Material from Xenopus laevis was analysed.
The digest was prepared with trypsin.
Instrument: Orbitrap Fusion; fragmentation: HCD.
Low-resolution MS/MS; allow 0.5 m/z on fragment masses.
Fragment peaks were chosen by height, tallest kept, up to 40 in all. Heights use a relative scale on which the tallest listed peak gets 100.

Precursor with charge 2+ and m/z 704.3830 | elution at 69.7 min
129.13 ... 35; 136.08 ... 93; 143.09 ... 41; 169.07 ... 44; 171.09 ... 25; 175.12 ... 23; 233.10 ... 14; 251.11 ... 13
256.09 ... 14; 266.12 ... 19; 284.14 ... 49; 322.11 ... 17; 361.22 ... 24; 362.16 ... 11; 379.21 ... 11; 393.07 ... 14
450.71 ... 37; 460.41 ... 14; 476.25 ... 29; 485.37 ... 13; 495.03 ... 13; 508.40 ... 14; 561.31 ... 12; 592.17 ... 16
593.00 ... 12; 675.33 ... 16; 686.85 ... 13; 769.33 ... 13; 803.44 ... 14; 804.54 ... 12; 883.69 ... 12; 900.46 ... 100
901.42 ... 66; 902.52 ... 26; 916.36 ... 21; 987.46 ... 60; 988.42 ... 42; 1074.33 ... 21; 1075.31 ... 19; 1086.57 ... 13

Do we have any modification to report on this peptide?
Yes, the peptide has cyclisation to pyroglutamate on the N-terminus.

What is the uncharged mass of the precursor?
In daltons, 1406.751, from (m/z − 1.00728) × 2.

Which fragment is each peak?
175.12 is y1, 361.22 is y3, 460.41 is y4, 561.31 is y5, 675.33 is y6, 803.44 is y7, 900.46 is y8, 450.71 is y8++, 987.46 is y9, 1086.57 is y10, 322.11 is b3, 508.40 is b5, 256.09 is y2-H2O, 485.37 is y9-H2O++, 901.42 is y8 13C, 988.42 is y9 13C

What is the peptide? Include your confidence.
#1 [Gln->pyro-Glu]-QLPVSPQNTVSVR 99%

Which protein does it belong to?
Zona pellucida sperm-binding protein 3 (zp3.S, Q91728), residues 62 to 74 (not unique: other genes encoding it, 1).

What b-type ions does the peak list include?
b3 and b5.

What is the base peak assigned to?
m/z 900.46 is y8: the last 8 residues (PQNTVSVR), charge 1+.